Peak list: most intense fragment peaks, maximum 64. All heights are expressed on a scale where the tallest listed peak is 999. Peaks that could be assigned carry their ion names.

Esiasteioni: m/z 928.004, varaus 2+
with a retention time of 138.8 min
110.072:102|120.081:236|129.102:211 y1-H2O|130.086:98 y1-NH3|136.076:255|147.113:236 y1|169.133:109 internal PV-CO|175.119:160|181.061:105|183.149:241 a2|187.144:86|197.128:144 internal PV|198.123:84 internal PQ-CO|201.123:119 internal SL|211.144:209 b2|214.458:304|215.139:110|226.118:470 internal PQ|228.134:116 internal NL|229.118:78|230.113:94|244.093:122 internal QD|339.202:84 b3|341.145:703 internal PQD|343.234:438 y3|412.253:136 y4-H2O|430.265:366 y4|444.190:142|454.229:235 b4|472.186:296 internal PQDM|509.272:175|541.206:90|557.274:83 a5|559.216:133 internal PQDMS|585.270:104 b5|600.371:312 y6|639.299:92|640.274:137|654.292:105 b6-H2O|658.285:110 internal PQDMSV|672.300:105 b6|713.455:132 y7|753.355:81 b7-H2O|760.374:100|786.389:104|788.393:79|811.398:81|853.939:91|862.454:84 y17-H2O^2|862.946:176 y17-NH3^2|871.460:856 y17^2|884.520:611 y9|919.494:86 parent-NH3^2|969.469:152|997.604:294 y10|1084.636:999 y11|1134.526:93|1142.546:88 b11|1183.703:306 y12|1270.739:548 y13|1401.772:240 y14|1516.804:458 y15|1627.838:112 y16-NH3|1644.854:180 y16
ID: IPQDMSVSLGNLGLSPVK, probability 99%
Share of listed intensity explained: 79%; Backbone bonds with an ion: 14 of 17; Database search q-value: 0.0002

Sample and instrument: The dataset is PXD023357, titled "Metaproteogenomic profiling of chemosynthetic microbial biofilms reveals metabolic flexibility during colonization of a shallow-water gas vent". Recorded for this sample: organism: microbial mat metagenome (Epsilon- and Gammaproteobacteria); material: filamentous microbial biofilm; setting: shallow-water marine gas vent, about 3 m depth; extract: total protein, Laemmli buffer and urea, in-gel trypsin digest; method: label-free nanoLC-MS/MS, C18, Q Exactive HF, data-dependent acquisition. Digestion: trypsin.